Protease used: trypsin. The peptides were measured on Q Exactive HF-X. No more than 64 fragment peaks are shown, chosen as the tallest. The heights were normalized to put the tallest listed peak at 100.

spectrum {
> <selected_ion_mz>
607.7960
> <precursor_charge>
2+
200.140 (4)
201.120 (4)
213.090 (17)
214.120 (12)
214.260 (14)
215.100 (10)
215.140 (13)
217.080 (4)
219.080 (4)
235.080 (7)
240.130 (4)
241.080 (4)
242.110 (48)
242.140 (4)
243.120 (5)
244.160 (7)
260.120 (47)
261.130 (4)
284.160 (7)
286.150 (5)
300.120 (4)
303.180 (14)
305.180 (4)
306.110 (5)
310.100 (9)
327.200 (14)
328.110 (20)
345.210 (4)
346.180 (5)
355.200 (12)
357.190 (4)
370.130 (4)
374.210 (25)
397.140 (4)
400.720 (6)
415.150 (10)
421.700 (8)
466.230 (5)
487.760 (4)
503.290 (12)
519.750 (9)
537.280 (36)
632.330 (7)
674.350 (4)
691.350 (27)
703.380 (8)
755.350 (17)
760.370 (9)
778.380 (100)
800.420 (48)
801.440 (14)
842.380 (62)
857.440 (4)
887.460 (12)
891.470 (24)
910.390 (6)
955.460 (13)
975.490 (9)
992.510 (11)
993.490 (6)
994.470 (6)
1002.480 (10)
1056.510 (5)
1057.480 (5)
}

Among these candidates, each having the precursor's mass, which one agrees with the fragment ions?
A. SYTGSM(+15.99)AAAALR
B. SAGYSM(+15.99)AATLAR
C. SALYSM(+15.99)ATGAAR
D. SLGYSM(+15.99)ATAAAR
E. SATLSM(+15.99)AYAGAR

Option E.

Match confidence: very high, 99%
Identified fragments: 242.110 is b3-H2O, 260.120 is b3, 286.150 is y3-NH3, 303.180 is y3, 306.110 is internal-SM(+15.99)A, 355.200 is b4-H2O, 357.190 is y4-NH3, 374.210 is y4, 421.700 is y8++, 519.750 is y10-H2O++, 537.280 is y5, 691.350 is y7-CH4SO, 755.350 is y7, 778.380 is y8-CH4SO, 842.380 is y8, 891.470 is y9-CH4SO, 955.460 is y9, 992.510 is y10-CH4SO, 1056.510 is y10